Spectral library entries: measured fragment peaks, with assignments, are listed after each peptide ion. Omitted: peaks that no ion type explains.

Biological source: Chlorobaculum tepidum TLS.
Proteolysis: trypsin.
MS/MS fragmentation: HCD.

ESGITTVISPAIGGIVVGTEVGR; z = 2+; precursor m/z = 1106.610
    185.091 ... 6 int. SP
    201.123 ... 9 int. TV
    256.093 ... 8 b3-H2O
    274.103 ... 6 b3
    331.209 ... 10 y3
    359.192 ... 11 int. SGIT
    369.176 ... 10 b4-H2O
    470.222 ... 10 b5-H2O
    571.272 ... 12 b6-H2O
    618.320 ... 12 y6
    670.339 ... 15 b7-H2O
    688.351 ... 8 b7
    717.388 ... 9 y7
    816.457 ... 9 y8
    986.567 ... 7 y10
    1043.584 ... 35 y11
    1156.662 ... 8 y12
    1227.712 ... 7 y13
    1324.757 ... 100 y14
    1411.789 ... 91 y15
    1524.873 ... 69 y16
    1623.937 ... 13 y17
    1624.936 ... 15 y17 iso1
    1724.993 ... 7 y18
    1726.001 ... 11 y18 iso1
Conf.: 0.99

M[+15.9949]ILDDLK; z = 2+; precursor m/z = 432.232
    197.128 ... 19 b2-CH4SO
    233.132 ... 100 a2
    260.197 ... 95 y2
    261.127 ... 15 b2
    344.145 ... 44 int. LDD
    490.252 ... 32 y4
    540.269 ... 23 b5-CH4SO
    603.335 ... 42 y5
Conf.: 0.98